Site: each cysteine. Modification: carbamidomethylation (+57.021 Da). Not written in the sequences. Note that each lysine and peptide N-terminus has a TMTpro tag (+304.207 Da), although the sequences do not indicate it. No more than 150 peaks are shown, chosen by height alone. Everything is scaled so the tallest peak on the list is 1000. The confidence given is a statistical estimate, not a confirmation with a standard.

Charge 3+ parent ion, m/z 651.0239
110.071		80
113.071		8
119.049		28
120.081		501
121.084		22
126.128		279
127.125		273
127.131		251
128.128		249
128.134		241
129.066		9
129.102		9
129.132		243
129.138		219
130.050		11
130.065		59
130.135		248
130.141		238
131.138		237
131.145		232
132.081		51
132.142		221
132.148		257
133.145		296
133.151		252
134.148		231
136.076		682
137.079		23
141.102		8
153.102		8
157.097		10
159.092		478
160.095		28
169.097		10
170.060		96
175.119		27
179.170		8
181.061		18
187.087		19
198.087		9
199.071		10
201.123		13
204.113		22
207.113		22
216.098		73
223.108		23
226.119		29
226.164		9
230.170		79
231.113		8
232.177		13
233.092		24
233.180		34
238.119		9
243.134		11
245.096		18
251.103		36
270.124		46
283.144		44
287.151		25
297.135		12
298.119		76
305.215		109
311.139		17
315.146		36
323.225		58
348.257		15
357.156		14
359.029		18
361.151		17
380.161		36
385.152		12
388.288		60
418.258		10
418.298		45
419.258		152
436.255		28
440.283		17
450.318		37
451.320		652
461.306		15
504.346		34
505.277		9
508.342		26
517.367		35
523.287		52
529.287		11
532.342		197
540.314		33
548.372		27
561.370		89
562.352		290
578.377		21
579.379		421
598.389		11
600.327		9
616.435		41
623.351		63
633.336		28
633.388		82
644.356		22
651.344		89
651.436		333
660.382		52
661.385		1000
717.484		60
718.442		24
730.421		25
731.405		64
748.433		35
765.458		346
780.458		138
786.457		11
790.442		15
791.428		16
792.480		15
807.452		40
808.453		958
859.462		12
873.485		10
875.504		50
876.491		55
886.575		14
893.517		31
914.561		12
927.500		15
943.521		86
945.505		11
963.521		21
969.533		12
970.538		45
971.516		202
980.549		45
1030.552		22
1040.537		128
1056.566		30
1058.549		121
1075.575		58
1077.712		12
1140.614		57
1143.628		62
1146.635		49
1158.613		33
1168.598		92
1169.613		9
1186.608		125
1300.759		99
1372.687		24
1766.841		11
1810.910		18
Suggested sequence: NLEFYSQWQK
Confidence in the match: 0.99
PTMs: only the fixed ones | Theoretical neutral mass: 1950.0496 Da | Mass error: +0.1 ppm | Backbone bonds with an ion: 9 of 9 | Taxon: Rattus norvegicus | Observed mass: 1950.050 Da | Order not shown by the fragments: none
Fragment ions: 451.320 is y1 +K, 226.164 is y1^2, 579.379 is y2 +Q, 765.458 is y3 +W, 893.517 is y4 +Q, 980.549 is y5 +S, 419.258 is b1 +N, 532.342 is b2 +L, 661.385 is b3 +E, 808.453 is b4 +F, 971.516 is b5 +Y, 1058.549 is b6 +S, 1186.608 is b7 +Q, 1372.687 is b8 +W, 561.370 is y2-18, 562.352 is y2-17, 748.433 is y3-17, 875.504 is y4-18, 876.491 is y4-17, 963.521 is y5-17, 644.356 is b3-17, 790.442 is b4-18, 791.428 is b4-17, 1040.537 is b6-18, 1168.598 is b7-18, 504.346 is a2, 633.388 is a3, 780.458 is a4, 943.521 is a5, 1030.552 is a6, 1158.613 is a7, 198.087 is internal SQ-18, 216.098 is internal SQ, 223.108 is internal YS-28, 233.092 is internal YS-18, 243.134 is internal LE, 251.103 is internal YS, 283.144 is internal FY-28, 287.151 is internal QW-28, 311.139 is internal FY, 315.146 is internal QW, 120.081 is Imm-F, 136.076 is Imm-Y, 159.092 is Imm-W, 305.215 is intact tag, 126.128 is reporter, 127.125 is reporter, 127.131 is reporter, 128.128 is reporter, 128.134 is reporter, 129.132 is reporter, 129.138 is reporter, 130.135 is reporter, 130.141 is reporter, 131.138 is reporter, 131.145 is reporter, 132.142 is reporter, 132.148 is reporter, 133.145 is reporter, 133.151 is reporter, 134.148 is reporter, 121.084 is Imm-F iso1, 137.079 is Imm-Y iso1, 160.095 is Imm-W iso1

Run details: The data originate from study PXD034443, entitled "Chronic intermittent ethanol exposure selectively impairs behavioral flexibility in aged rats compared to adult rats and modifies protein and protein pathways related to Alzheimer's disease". Origin (species): Rattus norvegicus. The protease here was trypsin. MS/MS acquired on Q Exactive HF.